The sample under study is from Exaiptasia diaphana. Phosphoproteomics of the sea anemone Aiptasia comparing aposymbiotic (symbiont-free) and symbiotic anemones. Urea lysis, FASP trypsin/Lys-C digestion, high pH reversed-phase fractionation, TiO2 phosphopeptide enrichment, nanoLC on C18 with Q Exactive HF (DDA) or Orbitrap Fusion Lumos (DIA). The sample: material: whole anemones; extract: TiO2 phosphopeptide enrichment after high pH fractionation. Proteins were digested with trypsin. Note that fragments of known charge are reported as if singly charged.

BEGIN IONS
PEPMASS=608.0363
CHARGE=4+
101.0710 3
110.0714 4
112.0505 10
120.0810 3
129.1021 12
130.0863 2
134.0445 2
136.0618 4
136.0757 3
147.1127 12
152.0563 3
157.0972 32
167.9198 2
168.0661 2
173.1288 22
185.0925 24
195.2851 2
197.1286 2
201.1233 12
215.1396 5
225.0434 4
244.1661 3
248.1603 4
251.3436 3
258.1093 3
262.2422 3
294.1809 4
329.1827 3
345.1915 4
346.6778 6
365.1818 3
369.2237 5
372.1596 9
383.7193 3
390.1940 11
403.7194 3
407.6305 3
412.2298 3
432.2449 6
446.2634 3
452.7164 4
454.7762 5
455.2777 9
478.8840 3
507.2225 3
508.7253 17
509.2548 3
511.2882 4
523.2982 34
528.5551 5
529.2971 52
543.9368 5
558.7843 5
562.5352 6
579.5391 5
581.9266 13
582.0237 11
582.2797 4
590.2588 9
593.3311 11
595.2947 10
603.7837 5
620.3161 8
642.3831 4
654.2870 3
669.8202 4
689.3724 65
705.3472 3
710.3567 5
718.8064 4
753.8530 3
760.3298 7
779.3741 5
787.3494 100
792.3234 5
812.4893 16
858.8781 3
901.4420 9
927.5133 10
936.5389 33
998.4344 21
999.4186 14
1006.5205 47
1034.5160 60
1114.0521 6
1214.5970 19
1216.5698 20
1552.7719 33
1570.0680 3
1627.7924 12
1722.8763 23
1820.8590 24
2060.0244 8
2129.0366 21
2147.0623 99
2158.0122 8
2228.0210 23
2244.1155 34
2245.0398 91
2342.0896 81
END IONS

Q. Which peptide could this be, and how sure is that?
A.
* SPSGRPQS[+79.9663]PGGYNHDGLLPPSTK (confidence 98%)

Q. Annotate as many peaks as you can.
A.
101.0710,immonium Q
110.0714,immonium H
129.1021,y1-H2O+
130.0863,y1-NH3+
136.0757,immonium Y
147.1127,y1+
157.0972,a2+
185.0925,b2+
248.1603,y2+
346.6778,b7-H2O++
390.1940,b8-H3PO4++
432.2449,y4+
511.2882,y5-H2O+
529.2971,y5+
603.7837,p-NH3++++
642.3831,y6+
710.3567,b7+
760.3298,b15-H3PO4++
779.3741,b8-H3PO4+
812.4893,y8+
927.5133,y9+
1552.7719,y15+
2060.0244,y20-H3PO4+
2147.0623,y21-H3PO4+
2158.0122,y20+
2228.0210,y21-NH3+
2244.1155,y22-H3PO4+
2245.0398,y21+
2342.0896,y22+

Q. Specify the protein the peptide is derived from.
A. Membrane-associated guanylate kinase, WW and PDZ domain-containing protein 2-like (A0A913XPW5), residues 465 to 487.

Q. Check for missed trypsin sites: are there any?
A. The peptide contains none.

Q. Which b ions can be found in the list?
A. b2 and b7.

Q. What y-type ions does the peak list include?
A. y1, y2, y4, y5, y6, y8, y9, y15, y20, y21 and y22.